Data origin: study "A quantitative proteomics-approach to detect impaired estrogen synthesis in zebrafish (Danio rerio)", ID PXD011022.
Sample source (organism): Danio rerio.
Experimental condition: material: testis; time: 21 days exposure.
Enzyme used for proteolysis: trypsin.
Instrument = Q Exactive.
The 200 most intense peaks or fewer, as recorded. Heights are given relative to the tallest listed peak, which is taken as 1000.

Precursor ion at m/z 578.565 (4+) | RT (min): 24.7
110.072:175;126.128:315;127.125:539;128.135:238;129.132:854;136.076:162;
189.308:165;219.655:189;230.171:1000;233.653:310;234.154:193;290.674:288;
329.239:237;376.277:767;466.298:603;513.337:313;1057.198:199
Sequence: [TMT6plex]-VHNVEAGEDLTYQIHK[TMT6plex] 90%
Modifications: a TMT 6/10/11-plex tag on the N-terminus and a TMT 6/10/11-plex tag on K16 | Elemental formula: C97[13C]8H165N25[15N]2O31 | Cleavages seen: 5 of 15 | Protein: Histone acetyltransferase type B catalytic subunit (hat1, Q66HU5) | Position in protein: 137-152 | Protein's organism: Danio rerio | Measured neutral mass: 2310.231 Da
Assigned peaks:
110.072,immonium H
126.128,tag reporter
127.125,tag reporter
128.135,tag reporter
129.132,tag reporter
136.076,immonium Y
230.171,intact tag
233.653,b2++
234.154,b2++ isotope
290.674,b3++
329.239,b1
376.277,y1
466.298,b2
513.337,y2